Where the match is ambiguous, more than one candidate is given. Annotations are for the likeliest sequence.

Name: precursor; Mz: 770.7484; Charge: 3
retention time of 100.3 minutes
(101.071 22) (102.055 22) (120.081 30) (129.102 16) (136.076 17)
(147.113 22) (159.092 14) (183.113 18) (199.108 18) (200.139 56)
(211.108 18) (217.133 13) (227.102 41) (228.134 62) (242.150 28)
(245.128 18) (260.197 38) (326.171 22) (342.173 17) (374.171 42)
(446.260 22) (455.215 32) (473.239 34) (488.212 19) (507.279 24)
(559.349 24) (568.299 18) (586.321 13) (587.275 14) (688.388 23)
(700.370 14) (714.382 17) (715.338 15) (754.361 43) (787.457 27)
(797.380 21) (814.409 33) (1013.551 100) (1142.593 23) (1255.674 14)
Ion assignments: imm Q at 101.07; imm E at 102.06; imm F at 120.08; y1-H2O at 129.10; y1 at 147.11; internal EP-CO at 199.11; a2 at 200.14; b2-NH3 at 211.11; internal PF-CO at 217.13; internal EP at 227.10; b2 at 228.13; internal LQ at 242.15; internal PF at 245.13; y2 at 260.20; internal PEV at 326.17; b3 at 342.17; internal PFE at 374.17; y4 at 446.26; internal EPEV at 455.22; internal PFEV at 473.24; internal NPFE at 488.21; y9^2 at 507.28; y5 at 559.35; internal PEVEL at 568.30; internal PFEVL at 586.32; y6 at 688.39; internal PFEVLQ at 714.38; b6 at 715.34; y7 at 787.46; b7-NH3 at 797.38; b7 at 814.41; y9 at 1013.55; y10 at 1142.59; y11 at 1255.67
Suggested sequence: NLNPFEVLQIEPEVELADIK, probability 99%
Elemental formula: C105H168N24O34
Monoisotopic mass: 2309.2155 Da
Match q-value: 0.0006
From protein: LD07883p (Dmel\CG10375, Q9VCH9)
Location: 52-71
Species: Drosophila melanogaster
Observed mass: 2309.223 Da
Termini: one end was not made by the enzyme
Order not fixed by the main ion series: N1-L2, P4-E6, L8-Q9, P12-E13, A17-D18

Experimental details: The sample was prepared from Drosophila melanogaster. For digestion, trypsin was used. Spectra were recorded on Q Exactive using HCD fragmentation.